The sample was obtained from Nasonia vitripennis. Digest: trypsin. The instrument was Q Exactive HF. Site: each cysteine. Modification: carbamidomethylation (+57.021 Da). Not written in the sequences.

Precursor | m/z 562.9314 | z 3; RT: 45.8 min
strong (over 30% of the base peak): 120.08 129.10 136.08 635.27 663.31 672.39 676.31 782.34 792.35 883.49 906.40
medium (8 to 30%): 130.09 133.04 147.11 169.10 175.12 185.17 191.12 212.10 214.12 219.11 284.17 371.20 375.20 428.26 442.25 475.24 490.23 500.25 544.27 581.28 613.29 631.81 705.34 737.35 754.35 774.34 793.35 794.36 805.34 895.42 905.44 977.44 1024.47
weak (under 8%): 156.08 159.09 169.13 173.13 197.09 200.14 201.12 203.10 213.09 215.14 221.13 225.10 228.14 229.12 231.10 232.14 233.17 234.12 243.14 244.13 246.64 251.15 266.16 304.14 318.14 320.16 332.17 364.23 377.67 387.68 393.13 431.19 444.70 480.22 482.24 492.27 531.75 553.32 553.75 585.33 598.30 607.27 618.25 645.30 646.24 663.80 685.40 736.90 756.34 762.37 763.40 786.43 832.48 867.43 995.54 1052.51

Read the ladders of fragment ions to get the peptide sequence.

For the precursor at m/z 562.9314 in charge state 3+, the neutral mass is 1685.772 Da.

y ladder, read from the C-terminal end, beginning with water plus a proton (19.018):
y1 147.11: +128.09 = K
y2 284.17: +137.06 = H
y3 371.20: +87.03 = S
y4 500.25: +129.05 = E
y5 663.31: +163.06 = Y
y6 792.35: +129.04 = E
y7 905.44: +113.09 = L/I
y8 1052.51: +147.07 = F
From: last y ion; to: whole peptide (MH+); difference: 634.27 = an unassigned stretch

b ladder as read from the N-terminus, with a proton (1.007) as the base:
b? 475.24: +474.23 = an unassigned stretch
b? 635.27: +160.03 = C(+57.02)
b? 782.34: +147.07 = F
b? 895.42: +113.08 = L/I
b? 1024.47: +129.05 = E

Result: <gap 474.23>CFLEYESHK, incomplete where a mass is shown. Any L could be I.

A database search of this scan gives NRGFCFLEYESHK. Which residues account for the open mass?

- NRGF: calculated 474.234, observed 474.23
Whole peptide: calculated 1685.762 Da, measured 1685.772.

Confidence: 90%
Fragment annotation:
imm F: 120.08
y1-H2O: 129.10
y1-NH3: 130.09
imm C(cam): 133.04
imm Y: 136.08
y1: 147.11
b3-NH3 2+: 156.08
b4-H2O 2+: 229.12
y2-H2O: 266.16
y2: 284.17
b5 2+: 318.14
y3: 371.20
y6-H2O 2+: 387.68
b4: 475.24
y4-H2O: 482.24
y4: 500.25
a5: 607.27
b5-NH3: 618.25
b5: 635.27
y5-H2O: 645.30
y5: 663.31
a6: 754.35
y6-H2O: 774.34
b6: 782.34
y6: 792.35
a7: 867.43
b7: 895.42
y7: 905.44
b8: 1024.47
y8: 1052.51